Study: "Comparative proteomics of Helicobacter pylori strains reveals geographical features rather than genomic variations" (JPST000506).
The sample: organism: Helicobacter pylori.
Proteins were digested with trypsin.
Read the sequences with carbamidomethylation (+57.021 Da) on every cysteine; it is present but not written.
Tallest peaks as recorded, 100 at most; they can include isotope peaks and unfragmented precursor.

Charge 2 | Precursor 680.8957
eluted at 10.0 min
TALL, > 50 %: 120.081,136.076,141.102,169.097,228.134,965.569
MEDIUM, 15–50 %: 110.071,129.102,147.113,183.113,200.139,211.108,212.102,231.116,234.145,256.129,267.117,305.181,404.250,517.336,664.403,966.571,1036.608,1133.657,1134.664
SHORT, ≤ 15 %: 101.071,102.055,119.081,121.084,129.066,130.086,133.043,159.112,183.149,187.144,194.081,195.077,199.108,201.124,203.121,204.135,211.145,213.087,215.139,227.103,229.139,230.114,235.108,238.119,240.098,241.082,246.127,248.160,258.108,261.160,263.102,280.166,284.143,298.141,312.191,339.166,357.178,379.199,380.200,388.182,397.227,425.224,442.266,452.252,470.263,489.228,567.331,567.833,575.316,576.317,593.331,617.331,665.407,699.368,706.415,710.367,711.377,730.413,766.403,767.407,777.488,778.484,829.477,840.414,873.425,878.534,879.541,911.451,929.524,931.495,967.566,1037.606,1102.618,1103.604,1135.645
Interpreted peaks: 147.113 -> y1 +K, 234.145 -> y2 +S, 305.181 -> y3 +A, 404.250 -> y4 +V, 517.336 -> y5 +I, 664.403 -> y6 +F, 777.488 -> y7 +L, 878.534 -> y8 +T, 965.569 -> y9 +S, 1036.608 -> y10 +A, 1133.657 -> y11 +P, 567.331 -> y11++, 228.134 -> b2 +LN, 129.102 -> y1-H2O, 130.086 -> y1-NH3, 211.108 -> b2-NH3, 379.199 -> b4-NH3, 200.139 -> a2, 238.119 -> int PAS-H2O, 256.129 -> int PAS, 357.178 -> int PAST, 470.263 -> int PASTL, 617.331 -> int PASTLF, 120.081 -> imm. F, 121.084 -> imm. F isotope, 229.139 -> b2 isotope, 567.833 -> y11++ isotope, 665.407 -> y6 isotope, 778.484 -> y7 isotope, 879.541 -> y8 isotope, 966.571 -> y9 isotope, 967.566 -> y9 2nd isotope, 1037.606 -> y10 isotope, 1134.664 -> y11 isotope
First choice: LNPASTLFIVASK (0.50); INPASTLFIVASK (0.50)
I/L variants: identical fragment masses.
Neutral mass: 1359.777 Da